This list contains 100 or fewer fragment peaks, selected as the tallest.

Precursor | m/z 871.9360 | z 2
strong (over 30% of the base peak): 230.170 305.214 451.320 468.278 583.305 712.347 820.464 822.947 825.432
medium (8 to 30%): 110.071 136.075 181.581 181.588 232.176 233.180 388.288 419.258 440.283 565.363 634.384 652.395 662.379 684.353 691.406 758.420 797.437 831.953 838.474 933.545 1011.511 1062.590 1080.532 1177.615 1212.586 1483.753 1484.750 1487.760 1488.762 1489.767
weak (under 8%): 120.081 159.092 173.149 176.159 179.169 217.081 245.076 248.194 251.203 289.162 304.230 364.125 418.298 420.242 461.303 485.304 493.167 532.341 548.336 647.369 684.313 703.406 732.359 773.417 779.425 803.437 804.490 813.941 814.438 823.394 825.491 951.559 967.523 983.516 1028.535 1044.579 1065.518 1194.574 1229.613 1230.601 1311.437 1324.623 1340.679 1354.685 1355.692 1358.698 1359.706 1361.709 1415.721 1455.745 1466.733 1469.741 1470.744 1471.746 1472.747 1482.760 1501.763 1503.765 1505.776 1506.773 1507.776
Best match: (tmtpro)-YDEIWS(ph)NK(tmtpro), confident
Calculated monoisotopic mass: 1741.8573 Da; Share of listed intensity explained: 56%; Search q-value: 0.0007; Taxon: Plasmodium falciparum; Residues the ladder does not order: none
Peak labels: y1 = 451.320, y2 = 565.363, y3 = 732.359, b1 = 468.278, b2 = 583.305, b3 = 712.347, b4 = 825.432, b5 = 1011.511, y2-NH3 = 548.336, y3-H3PO4 = 634.384, y4-H3PO4 = 820.464, y5-H3PO4 = 933.545, y6-H3PO4 = 1062.590, y7-H3PO4 = 1177.615, b6-H3PO4 = 1080.532, b7-H3PO4 = 1194.574, a1 = 440.283, a3 = 684.353, a4 = 797.437, a5 = 983.516, prec-H3PO4++ = 822.947, DE-CO internal = 217.081, DE internal = 245.076, Y immonium = 136.075, W immonium = 159.092, tag ion = 305.214

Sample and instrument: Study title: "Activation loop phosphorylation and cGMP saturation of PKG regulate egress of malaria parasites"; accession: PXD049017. Species sampled: Plasmodium falciparum 3D7. Experimental condition: strain: 3D7; material: schizonts; treatment: compound 2 for 2 h then washout for 15 min; extract: phosphopeptides (SMOAC TiO2 and Fe-NTA), high pH reversed-phase fraction; tmt mix: PKG-GFP control, pkg T695A and pkg T695E lines (rapamycin treated), 3 biological x 2 technical replicates; fraction: 4. The digesting enzyme was trypsin. How were the spectra acquired? On Orbitrap Eclipse, using HCD.